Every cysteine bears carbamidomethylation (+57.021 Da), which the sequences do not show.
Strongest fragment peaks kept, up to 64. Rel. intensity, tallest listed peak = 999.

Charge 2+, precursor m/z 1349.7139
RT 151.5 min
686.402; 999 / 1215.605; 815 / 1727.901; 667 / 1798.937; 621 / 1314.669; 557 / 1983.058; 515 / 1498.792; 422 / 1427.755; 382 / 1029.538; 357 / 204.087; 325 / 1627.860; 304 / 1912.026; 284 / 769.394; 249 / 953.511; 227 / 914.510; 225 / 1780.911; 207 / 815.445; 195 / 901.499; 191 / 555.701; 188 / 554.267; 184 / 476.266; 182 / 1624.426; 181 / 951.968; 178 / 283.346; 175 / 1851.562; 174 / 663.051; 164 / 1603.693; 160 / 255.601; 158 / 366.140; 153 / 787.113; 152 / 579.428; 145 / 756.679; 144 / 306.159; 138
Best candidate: TLGVDMVALATQAIVGEDVEPLGLMR [99%]
Modified residues: none | Molecular formula: C117H200N30O38S2 | Calculated monoisotopic mass: 2697.4081 Da | Share of listed intensity explained: 70% | Protein match: Multifunctional protein CAD (cad, A0A8C4HKD8) | Position in protein: 1239-1264 | Organism: Dicentrarchus labrax | Residues whose order the peaks leave open: T1-V7, T11-Q12, G16-E17, P21-L22, G23-L24, M25-R26
Explained peaks: 306.159: y2; 476.266: y4; 686.402: y6; 769.394: b8-H2O; 815.445: y7; 914.510: y8; 953.511: b10-H2O; 1029.538: y9; 1215.605: y11; 1314.669: y12; 1427.755: y13; 1498.792: y14; 1727.901: y16; 1780.911: y17-H2O; 1798.937: y17; 1912.026: y18; 1983.058: y19

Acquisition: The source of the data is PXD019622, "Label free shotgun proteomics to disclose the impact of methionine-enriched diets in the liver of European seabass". The sample under study is from Dicentrarchus labrax. The sample: material: liver; time: 85 days of feeding. Proteolytic enzyme: trypsin. The peptides were measured on Q Exactive.